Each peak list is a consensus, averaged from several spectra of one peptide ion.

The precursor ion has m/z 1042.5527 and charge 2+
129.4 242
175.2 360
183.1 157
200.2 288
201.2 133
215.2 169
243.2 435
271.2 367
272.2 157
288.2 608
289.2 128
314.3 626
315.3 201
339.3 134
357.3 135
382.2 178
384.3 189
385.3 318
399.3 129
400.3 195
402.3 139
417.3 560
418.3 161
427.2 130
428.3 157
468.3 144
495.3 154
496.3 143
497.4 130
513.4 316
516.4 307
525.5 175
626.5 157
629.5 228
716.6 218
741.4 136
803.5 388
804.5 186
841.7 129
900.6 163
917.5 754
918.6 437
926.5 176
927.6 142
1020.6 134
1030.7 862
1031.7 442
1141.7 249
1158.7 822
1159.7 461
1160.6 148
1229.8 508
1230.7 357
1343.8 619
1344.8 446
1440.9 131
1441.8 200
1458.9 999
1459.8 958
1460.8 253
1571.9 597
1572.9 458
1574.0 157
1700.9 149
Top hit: LEAAQIDNAQLNSSLVELR [near certain]
PTMs: none
Formula: C88H150N26O32
Calculated mass: 2083.0909 Da
Stretches of unproven order: L1-E2
Peak labels: y1 175.2; y2 288.2; y3 417.3; y4 516.4; y5 629.5; y6 716.6; y7 803.5; y8 917.5; y9 1030.7; y10 1158.7; y11 1229.8; y12 1343.8; y13 1458.9; y14 1571.9; b2 243.2; b3 314.3; b4 385.3; b5 513.4; b6 626.5; b7 741.4; b9 926.5; y3-18 399.3; y3-17 400.3; y8-17 900.6; y10-17 1141.7; y13-17 1441.8; y15-18^2 841.7; b5-18 495.3; a2 215.2; a4 357.3; y3 isotope 418.3; y7 isotope 804.5; y8 isotope 918.6; y9 isotope 1031.7; y10 isotope 1159.7; y11 isotope 1230.7; y12 isotope 1344.8; y13 isotope 1459.8; y14 isotope 1572.9

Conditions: The biological material was derived from Zea mays. For these spectra the fragmentation method was HCD. Fragment tolerance: 0.5 m/z.